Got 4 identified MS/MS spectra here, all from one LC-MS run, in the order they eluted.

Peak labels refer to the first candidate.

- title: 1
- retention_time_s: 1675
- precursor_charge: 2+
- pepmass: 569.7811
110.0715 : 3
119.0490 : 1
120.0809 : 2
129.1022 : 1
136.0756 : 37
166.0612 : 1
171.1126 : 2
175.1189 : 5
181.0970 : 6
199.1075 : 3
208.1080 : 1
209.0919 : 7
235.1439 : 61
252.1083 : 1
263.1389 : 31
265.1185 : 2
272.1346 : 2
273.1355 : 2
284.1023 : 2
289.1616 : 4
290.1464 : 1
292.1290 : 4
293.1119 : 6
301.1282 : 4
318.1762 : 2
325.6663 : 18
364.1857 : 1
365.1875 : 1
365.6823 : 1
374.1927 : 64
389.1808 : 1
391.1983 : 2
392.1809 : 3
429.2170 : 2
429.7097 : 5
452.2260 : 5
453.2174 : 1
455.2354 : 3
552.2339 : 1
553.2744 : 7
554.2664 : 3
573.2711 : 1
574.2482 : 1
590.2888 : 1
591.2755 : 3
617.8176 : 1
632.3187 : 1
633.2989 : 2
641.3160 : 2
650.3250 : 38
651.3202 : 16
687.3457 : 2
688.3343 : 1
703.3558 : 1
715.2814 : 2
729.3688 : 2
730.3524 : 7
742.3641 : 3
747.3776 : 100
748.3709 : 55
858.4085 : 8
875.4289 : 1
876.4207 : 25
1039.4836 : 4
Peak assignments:
175.1189 y1
289.1616 y2
452.2260 y3
553.2744 y4
650.3250 y5
325.6663 y5++
747.3776 y6
374.1927 y6++
876.4207 y7
1039.4836 y8
263.1389 b2
392.1809 b3
272.1346 y2-NH3
632.3187 y5-H2O
633.2989 y5-NH3
729.3688 y6-H2O
730.3524 y6-NH3
365.1875 y6-H2O++
365.6823 y6-NH3++
858.4085 y7-H2O
429.7097 y7-H2O++
235.1439 a2
364.1857 a3
171.1126 internal-PT-CO
181.0970 internal-PT-H2O
199.1075 internal-PT
265.1185 internal-TY
293.1119 internal-YQ[+0.9840]
136.0756 immonium Y
Possible sequences:
1. VYQ[+0.9840]PPTYNR [0.99]
Calculated mass: 1137.5455 Da
Error: +1.9 ppm
Backbone bonds with an ion: 8 of 8
Precursor neutral mass: 1137.548 Da

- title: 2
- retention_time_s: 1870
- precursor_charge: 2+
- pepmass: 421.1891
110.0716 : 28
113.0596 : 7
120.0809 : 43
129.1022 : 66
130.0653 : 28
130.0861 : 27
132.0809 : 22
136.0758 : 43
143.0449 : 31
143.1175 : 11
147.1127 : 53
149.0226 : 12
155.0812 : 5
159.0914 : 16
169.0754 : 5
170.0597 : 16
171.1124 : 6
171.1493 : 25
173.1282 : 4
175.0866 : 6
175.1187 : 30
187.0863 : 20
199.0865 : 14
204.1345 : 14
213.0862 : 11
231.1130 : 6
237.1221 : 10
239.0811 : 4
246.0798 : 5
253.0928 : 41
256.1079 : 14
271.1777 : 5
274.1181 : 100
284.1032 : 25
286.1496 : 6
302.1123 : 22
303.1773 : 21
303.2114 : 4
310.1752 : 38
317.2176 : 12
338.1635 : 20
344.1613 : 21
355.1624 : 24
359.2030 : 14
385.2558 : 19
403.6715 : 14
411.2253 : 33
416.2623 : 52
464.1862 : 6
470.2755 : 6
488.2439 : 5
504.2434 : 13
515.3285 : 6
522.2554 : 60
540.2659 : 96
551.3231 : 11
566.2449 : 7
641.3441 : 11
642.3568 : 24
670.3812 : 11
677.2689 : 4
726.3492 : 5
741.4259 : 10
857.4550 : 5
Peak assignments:
147.1127 y1
310.1752 y2
411.2253 y3
540.2659 y4
726.3492 y5
302.1123 b2
129.1022 y1-H2O
130.0861 y1-NH3
522.2554 y4-H2O
355.1624 y5-NH3++
284.1032 b2-H2O
274.1181 a2
136.0758 immonium Y
159.0914 immonium W
Possible sequences:
1. N[+0.9840]WETYK [0.99]
Calculated mass: 840.3654 Da
Error: -2.1 ppm
Backbone bonds with an ion: 5 of 5
Precursor neutral mass: 840.364 Da

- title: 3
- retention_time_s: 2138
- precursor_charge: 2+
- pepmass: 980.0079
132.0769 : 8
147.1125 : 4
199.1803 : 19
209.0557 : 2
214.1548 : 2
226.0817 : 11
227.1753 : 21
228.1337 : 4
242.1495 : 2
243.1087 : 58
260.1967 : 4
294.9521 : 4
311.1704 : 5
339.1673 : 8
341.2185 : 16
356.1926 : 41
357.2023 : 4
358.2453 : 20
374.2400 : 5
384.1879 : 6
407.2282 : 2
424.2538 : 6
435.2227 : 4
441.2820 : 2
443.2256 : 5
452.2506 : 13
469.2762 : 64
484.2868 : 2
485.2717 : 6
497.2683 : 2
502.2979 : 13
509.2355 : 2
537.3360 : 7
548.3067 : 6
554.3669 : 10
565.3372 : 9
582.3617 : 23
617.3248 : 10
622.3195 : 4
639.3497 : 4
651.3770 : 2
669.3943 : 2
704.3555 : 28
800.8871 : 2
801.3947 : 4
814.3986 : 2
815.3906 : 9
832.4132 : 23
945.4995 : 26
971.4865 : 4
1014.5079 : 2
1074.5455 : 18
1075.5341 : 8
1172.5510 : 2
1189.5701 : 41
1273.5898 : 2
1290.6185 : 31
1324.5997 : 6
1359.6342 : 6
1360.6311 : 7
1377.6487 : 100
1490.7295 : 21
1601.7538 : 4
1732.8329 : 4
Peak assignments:
147.1125 y1
260.1967 y2
374.2400 y3
502.2979 y4
617.3248 y5
704.3555 y6
832.4132 y7
945.4995 y8
1074.5455 y9
1189.5701 y10
1290.6185 y11
1377.6487 y12
1490.7295 y13
1732.8329 y15
227.1753 b2
341.2185 b3
469.2762 b4
582.3617 b5
669.3943 b6
1014.5079 b9
484.2868 y4-H2O
485.2717 y4-NH3
814.3986 y7-H2O
815.3906 y7-NH3
1172.5510 y10-NH3
1273.5898 y11-NH3
1359.6342 y12-H2O
1360.6311 y12-NH3
1601.7538 y14-NH3
800.8871 y14-H2O++
452.2506 b4-NH3
565.3372 b5-NH3
651.3770 b6-H2O
199.1803 a2
441.2820 a4
554.3669 a5
971.4865 parent-NH3++
214.1548 internal-QI-CO
228.1337 internal-IN
242.1495 internal-QI
243.1087 internal-NQ
356.1926 internal-INQ
443.2256 internal-NQIS
Possible sequences:
1. IINQISTN[+0.9840]EIQSDQNLK [0.99]
Calculated mass: 1957.9956 Da
Error: +2.9 ppm
Backbone bonds with an ion: 15 of 16
Precursor neutral mass: 1958.001 Da

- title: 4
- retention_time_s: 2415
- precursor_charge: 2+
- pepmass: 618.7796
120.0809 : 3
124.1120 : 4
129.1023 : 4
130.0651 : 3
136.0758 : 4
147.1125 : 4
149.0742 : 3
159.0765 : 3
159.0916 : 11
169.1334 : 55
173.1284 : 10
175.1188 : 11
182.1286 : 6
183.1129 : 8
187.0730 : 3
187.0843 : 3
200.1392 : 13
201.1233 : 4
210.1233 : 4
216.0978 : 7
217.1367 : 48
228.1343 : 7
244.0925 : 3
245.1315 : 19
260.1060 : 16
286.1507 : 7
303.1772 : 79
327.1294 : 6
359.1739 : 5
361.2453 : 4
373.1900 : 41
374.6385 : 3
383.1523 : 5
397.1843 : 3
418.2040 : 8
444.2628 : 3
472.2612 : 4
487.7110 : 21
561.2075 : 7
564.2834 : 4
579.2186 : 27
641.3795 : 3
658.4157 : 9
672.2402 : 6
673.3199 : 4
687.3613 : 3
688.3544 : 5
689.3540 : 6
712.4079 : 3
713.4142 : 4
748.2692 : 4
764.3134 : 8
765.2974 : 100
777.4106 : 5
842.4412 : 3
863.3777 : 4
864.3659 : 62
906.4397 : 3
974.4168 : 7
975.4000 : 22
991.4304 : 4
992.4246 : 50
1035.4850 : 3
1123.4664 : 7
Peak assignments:
175.1188 y1
579.2186 y4
765.2974 y5
383.1523 y5++
864.3659 y6
992.4246 y7
1123.4664 y8
245.1315 b2
373.1900 b3
472.2612 b4
286.1507 y2-H2O
561.2075 y4-H2O
748.2692 y5-NH3
374.6385 y5-NH3++
974.4168 y7-H2O
975.4000 y7-NH3
487.7110 y7-H2O++
217.1367 a2
444.2628 a4
200.1392 internal-QV-CO
228.1343 internal-QV
260.1060 internal-MQ
359.1739 internal-MQV
159.0916 immonium W
Possible sequences:
1. LMQVWC[+57.0215]DQ[+0.9840]R [0.99]
Calculated mass: 1235.5427 Da
Error: +1.6 ppm
Backbone bonds with an ion: 6 of 8
Precursor neutral mass: 1235.545 Da

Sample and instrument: Sample source (organism): Homo sapiens. Proteins were cut into peptides with trypsin. Note that fragmentation was by HCD.